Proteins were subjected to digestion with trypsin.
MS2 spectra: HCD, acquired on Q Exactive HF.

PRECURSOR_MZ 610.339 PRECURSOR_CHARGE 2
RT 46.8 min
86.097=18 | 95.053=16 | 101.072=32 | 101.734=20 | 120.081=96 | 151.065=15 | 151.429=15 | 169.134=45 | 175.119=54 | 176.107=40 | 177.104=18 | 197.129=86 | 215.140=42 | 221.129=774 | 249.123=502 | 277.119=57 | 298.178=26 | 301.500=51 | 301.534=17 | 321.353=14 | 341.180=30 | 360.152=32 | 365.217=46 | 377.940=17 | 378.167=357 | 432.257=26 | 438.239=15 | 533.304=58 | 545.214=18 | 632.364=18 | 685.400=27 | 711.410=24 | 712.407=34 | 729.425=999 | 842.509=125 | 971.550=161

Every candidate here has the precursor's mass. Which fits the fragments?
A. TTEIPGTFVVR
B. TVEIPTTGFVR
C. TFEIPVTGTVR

Answer: C

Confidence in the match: 0.99
Fragment ions:
- 86.097: imm L/I
- 120.081: imm F
- 169.134: PV-CO internal
- 175.119: y_1
- 197.129: PV internal
- 221.129: a_2
- 249.123: b_2
- 277.119: FE internal
- 298.178: PVT internal
- 360.152: b_3-H2O
- 365.217: y_7++
- 378.167: b_3
- 432.257: y_4
- 533.304: y_5
- 711.410: y_7-H2O
- 712.407: y_7-NH3
- 729.425: y_7
- 842.509: y_8
- 971.550: y_9